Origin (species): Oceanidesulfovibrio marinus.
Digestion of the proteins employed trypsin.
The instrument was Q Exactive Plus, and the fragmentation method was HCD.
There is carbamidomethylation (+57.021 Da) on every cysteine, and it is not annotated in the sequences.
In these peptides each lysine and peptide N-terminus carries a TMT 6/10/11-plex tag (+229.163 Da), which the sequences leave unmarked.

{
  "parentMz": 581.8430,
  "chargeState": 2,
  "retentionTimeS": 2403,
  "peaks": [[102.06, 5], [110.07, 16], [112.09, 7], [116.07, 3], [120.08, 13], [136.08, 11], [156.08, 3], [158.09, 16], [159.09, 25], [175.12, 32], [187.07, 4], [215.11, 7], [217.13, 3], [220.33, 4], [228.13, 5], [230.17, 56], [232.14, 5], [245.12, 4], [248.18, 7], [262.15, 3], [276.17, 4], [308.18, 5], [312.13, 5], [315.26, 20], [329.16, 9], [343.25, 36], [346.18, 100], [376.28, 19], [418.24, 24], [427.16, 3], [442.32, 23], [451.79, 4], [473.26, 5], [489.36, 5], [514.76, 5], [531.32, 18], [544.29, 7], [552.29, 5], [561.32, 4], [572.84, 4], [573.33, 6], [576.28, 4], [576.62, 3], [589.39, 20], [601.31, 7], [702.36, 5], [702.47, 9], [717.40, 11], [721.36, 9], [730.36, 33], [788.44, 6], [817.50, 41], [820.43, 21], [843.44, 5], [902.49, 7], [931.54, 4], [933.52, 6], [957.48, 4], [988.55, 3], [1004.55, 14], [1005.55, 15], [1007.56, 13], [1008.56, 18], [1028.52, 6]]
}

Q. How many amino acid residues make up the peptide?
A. Residue count: 8.

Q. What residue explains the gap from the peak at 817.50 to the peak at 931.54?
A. The difference is 114.04, which corresponds to asparagine (N), residue mass 114.04.

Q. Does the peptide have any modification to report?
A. No, none to report.

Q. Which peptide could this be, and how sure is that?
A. IVFLDNGR [0.99]

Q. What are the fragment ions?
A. 175.12 = y1+ | 232.14 = y2+ | 346.18 = y3+ | 721.36 = y6+ | 820.43 = y7+ | 343.25 = b1+ | 442.32 = b2+ | 589.39 = b3+ | 702.47 = b4+ | 817.50 = b5+ | 931.54 = b6+ | 158.09 = y1-NH3+ | 215.11 = y2-NH3+ | 329.16 = y3-NH3+ | 315.26 = a1+ | 572.84 = parent-H2O++ | 573.33 = parent-NH3++ | 112.09 = immonium R-NH3 | 120.08 = immonium F | 230.17 = intact tag